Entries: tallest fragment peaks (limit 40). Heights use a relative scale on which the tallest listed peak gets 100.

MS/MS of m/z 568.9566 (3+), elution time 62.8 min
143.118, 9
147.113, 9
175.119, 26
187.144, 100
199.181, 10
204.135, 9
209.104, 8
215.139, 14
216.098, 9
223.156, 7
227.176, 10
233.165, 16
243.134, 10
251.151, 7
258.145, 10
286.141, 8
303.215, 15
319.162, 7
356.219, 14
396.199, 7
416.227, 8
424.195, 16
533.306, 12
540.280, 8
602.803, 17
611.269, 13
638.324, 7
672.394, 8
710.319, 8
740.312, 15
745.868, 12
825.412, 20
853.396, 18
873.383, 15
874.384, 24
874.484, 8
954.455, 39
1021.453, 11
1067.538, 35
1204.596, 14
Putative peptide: TINTAHIEYETEKR, 99%
Intensity explained: 62%; Bonds covered: 8 of 13; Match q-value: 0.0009; Measured neutral mass: 1703.848 Da; Termini: one end was not made by the enzyme; Order taken from the database: T1-I2, N3-A5, Y9-E10, T11-E12
Labelled peaks: y1 = 175.12; y2 = 303.22; y4 = 533.31; y6 = 825.41; y7 = 954.46; y8 = 1067.54; y9 = 1204.60; y9^2+ = 602.80; y12^2+ = 745.87; b2 = 215.14; b6 = 638.32; a2 = 187.14; int. AH = 209.10; int. NT = 216.10; int. HI-28 = 223.16; int. IE = 243.13; int. HI = 251.15; int. EK = 258.15; int. NTAH = 424.20

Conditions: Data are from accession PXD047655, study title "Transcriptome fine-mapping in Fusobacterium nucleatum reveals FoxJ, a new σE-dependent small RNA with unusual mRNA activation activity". Source organism: Fusobacterium nucleatum subsp. nucleatum ATCC 23726. Conditions of this sample: strain: ATCC 23726; material: cells; genome: NZ_CP028109.1. The proteins had been digested by trypsin. The measurements used Orbitrap Fusion as the mass spectrometer and HCD for fragmentation.